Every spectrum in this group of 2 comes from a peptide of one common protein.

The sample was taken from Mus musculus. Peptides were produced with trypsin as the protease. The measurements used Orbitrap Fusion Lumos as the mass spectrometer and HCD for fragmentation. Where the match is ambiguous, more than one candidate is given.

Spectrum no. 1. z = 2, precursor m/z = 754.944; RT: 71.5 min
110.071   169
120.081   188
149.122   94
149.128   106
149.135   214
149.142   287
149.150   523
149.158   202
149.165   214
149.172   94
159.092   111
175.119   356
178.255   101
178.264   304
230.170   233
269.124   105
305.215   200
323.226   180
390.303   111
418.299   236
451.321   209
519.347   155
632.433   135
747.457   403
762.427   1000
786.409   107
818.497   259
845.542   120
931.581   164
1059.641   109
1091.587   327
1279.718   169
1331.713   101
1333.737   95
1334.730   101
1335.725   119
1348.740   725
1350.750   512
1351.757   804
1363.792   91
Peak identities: 175.119 -> y1 +R, 762.427 -> y6, 1091.587 -> y9 +TID, 418.299 -> b1 +[+304.2071]-L, 519.347 -> b2 +T, 632.433 -> b3 +I, 747.457 -> b4 +D, 818.497 -> b5 +A, 931.581 -> b6 +I, 1059.641 -> b7 +Q, 390.303 -> a1, 120.081 -> immonium F, 305.215 -> tag ion
Match: [+304.2071]-LTIDAIQFQR (99%)

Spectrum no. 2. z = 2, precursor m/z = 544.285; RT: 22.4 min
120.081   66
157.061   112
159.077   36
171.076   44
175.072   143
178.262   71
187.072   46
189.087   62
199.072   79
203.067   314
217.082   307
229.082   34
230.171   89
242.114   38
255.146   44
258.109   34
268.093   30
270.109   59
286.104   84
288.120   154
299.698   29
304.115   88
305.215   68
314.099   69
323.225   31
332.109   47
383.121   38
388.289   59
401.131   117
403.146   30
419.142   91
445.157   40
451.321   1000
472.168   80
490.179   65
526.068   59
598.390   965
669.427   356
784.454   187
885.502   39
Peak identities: 451.321 -> y1 +K[+304.2071], 598.390 -> y2 +F, 669.427 -> y3 +A, 784.454 -> y4 +D, 885.502 -> y5 +T, 203.067 -> b2 +SD, 304.115 -> b3 +T, 419.142 -> b4 +D, 490.179 -> b5 +A, 286.104 -> b3-H2O, 401.131 -> b4-H2O, 472.168 -> b5-H2O, 175.072 -> a2, 159.077 -> DA-CO internal, 187.072 -> DA internal, 189.087 -> DT-CO internal, 199.072 -> DT-H2O internal, 217.082 -> DT internal, 270.109 -> TDA-H2O internal, 288.120 -> TDA internal, 314.099 -> DTD-H2O internal, 332.109 -> DTD internal, 403.146 -> DTDA internal, 120.081 -> immonium F, 305.215 -> tag ion
Match: SDTDAFK[+304.2071] (98%)

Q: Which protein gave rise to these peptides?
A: Carnitine O-palmitoyltransferase 2, mitochondrial (Cpt2, P52825).

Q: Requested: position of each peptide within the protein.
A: SDTDAFK (183-189), LTIDAIQFQR (441-450).

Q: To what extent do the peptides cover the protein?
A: Coverage = 17/658 residues = 3%.